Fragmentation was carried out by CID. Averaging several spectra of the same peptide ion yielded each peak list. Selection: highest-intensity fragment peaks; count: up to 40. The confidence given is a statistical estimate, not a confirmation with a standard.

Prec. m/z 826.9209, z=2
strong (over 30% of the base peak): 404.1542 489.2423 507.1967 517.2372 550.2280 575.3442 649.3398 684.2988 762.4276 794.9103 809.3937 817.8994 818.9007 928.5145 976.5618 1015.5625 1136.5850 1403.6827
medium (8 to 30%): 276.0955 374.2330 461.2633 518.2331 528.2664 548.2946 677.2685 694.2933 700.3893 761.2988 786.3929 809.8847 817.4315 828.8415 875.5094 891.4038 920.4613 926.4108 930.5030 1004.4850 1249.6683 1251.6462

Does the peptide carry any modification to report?
Yes. Reportable: oxidation on M1 and carbamidomethylation on C5.

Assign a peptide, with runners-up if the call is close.
M(+15.99)QQLC(+57.02)TLITSSINK - 99%

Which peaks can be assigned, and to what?
276.0955 b(2); 374.2330 y(3); 404.1542 b(3); 461.2633 y(4); 489.2423 a(4); 517.2372 b(4); 518.2331 b(4) isotope; 548.2946 y(5); 649.3398 y(6); 677.2685 b(5); 761.2988 b(6)-NH3; 762.4276 y(7); 794.9103 p-CH4SO(2+); 817.8994 p-H2O(2+); 875.5094 y(8); 891.4038 b(7); 976.5618 y(9); 1004.4850 b(8); 1136.5850 y(10); 1249.6683 y(11)

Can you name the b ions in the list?
b2, b3, b4, b5, b7 and b8.